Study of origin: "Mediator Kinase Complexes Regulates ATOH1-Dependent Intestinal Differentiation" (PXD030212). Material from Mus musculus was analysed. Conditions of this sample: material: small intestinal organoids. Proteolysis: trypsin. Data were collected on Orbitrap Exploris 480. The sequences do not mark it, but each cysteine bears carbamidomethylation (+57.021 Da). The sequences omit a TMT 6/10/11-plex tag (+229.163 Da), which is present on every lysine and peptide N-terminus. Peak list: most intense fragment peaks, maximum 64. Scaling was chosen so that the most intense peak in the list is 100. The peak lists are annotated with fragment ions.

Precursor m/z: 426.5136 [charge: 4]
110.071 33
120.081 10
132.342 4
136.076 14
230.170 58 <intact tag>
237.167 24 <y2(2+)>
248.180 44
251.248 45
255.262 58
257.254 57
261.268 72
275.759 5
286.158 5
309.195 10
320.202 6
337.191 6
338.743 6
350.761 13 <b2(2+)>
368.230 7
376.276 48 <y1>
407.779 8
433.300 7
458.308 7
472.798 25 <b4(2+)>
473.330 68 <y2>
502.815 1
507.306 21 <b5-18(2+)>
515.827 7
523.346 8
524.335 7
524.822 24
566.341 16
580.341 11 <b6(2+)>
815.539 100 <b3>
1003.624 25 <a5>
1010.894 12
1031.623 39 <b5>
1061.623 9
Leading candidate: KLN[Deamidated]ESQAPK
Certainty: 0.90
Other possibilities: KLNESQ[Deamidated]APK (prob. 0.05)
Modified residues: deamidation on N3; Molecular formula: C67[13C]12H134N15[15N]3O22; Calculated mass: 1702.0234 Da; Share of listed intensity explained: 47%; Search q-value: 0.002; From protein: Immunoglobulin G-binding protein A (spa, P38507); Organism: Staphylococcus aureus; Neutral mass: 1702.025 Da; Order taken from the database: K1-L2